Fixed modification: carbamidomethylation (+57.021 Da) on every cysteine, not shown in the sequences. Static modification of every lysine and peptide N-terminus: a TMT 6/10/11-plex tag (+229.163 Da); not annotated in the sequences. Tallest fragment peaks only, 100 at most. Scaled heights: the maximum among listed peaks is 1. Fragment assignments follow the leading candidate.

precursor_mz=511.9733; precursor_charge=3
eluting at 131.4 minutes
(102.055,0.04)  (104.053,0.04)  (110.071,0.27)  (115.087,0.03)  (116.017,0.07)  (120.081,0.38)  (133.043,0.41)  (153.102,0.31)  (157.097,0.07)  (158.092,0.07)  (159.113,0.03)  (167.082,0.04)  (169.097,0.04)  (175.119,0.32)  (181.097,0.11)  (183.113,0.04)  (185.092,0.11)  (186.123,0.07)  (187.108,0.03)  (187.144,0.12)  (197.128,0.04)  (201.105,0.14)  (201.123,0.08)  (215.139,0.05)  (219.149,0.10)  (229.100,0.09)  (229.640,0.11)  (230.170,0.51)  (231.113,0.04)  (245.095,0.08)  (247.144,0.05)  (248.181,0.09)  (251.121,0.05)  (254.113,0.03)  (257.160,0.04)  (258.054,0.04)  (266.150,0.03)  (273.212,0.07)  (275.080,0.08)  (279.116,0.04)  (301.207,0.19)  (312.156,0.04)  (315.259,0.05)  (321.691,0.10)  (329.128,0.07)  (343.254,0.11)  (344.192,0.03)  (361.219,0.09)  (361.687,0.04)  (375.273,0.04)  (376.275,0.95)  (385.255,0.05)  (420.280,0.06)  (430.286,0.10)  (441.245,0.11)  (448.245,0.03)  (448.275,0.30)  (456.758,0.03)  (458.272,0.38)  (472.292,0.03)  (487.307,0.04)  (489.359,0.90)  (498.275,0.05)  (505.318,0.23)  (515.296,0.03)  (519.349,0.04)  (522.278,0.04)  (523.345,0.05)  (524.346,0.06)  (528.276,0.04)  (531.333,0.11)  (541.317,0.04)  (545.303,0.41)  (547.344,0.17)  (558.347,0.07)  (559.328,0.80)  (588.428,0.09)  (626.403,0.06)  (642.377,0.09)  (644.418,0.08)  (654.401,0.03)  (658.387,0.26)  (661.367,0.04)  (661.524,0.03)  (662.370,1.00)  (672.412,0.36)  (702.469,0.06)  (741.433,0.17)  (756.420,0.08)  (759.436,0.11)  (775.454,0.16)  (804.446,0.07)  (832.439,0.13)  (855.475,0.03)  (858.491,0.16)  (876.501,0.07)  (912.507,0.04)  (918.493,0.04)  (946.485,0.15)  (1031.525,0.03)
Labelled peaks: {"y1 +K": 376.275, "y2 +L": 489.359, "y3 +V": 588.428, "y4 +N": 702.469, "b1 +L": 343.254, "b2 +S": 430.286, "b3 +E": 559.328, "b4 +L": 672.412, "b5 +C": 832.439, "b6 +N": 946.485, "b3-H2O": 541.317, "b4-H2O": 654.401, "a1": 315.259, "a3": 531.333, "a4": 644.418, "a5": 804.446, "a6": 918.493, "immonium E": 102.055, "immonium C(cam)": 133.043, "intact tag": 230.170}
Candidate peptides:
* LSELCNVLK [very high]
Elemental formula: C62[13C]8H122N14[15N]2O19S
Precursor mass error: -1.4 ppm
Matched intensity: 37%
Neutral mass: 1532.898 Da
Probably co-isolated: AFVDLTLSPSVR, charge 3, m/z 511.97; its peaks: y1 175.119, y3 361.219, b2 448.275, y4 458.272, y5 545.303, b3 547.344, y6 658.387, b4 662.370, y7 759.436, b5 775.454, b6 876.501

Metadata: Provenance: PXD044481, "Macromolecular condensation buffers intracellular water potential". Sampled organism(s): Mus musculus. The sample: material: primary lung fibroblasts; tmt channels: control, hypoosmotic, hyperosmotic, low temperature, high temperature (duplicates) mixed in one run. For digestion, trypsin was used. Acquisition details: instrument Q Exactive, fragmentation HCD.